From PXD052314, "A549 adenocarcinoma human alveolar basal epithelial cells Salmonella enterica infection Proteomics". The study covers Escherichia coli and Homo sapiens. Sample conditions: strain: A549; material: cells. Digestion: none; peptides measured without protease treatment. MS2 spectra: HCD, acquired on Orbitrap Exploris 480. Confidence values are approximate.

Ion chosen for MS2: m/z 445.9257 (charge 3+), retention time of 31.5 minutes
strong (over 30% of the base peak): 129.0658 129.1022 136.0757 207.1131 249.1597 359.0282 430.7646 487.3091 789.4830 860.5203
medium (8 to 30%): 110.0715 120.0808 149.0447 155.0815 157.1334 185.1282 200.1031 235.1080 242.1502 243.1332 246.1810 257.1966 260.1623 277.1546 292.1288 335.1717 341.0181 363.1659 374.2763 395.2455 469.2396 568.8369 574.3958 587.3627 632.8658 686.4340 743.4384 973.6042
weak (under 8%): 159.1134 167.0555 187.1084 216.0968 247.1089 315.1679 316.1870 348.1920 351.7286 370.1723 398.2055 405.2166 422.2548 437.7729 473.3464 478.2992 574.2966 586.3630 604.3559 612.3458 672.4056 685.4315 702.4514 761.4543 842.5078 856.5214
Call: AGAYIASQTVKKV [secure, 99%]
Theoretical neutral mass: 1334.7558 Da; Mass error: -0.4 ppm; Explained intensity: 71%; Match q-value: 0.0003; Source protein: Proteasome subunit beta type-5 (PSMB5, P28074); Residues: 81-93; Measured neutral mass: 1334.755 Da
Ion assignments: 136.0757 (immonium Y); 860.5203 (y8); 249.1597 (int YI-CO); 129.0658 (b2); 430.7646 (y8^2+); 789.4830 (y7); 487.3091 (y9^2+); 207.1131 (int AY-CO); 200.1031 (b3); 292.1288 (int GAY); 246.1810 (y2); 395.2455 (y7^2+); 235.1080 (int AY); 568.8369 (y10^2+); 374.2763 (y3); 277.1546 (int YI); 973.6042 (y9); 157.1334 (int IA-CO); 335.1717 (a4); 185.1282 (int IA); 574.3958 (y5); 632.8658 (y12^2+); 257.1966 (int KK); 363.1659 (b4); 702.4514 (y6); 348.1920 (int AYI); 473.3464 (y4); 842.5078 (y8-H2O); 422.2548 (y8-NH3^2+); 604.3559 (y11^2+); 216.0968 (int SQ); 351.7286 (y6^2+); 405.2166 (int GAYI); 478.2992 (y9-H2O^2+)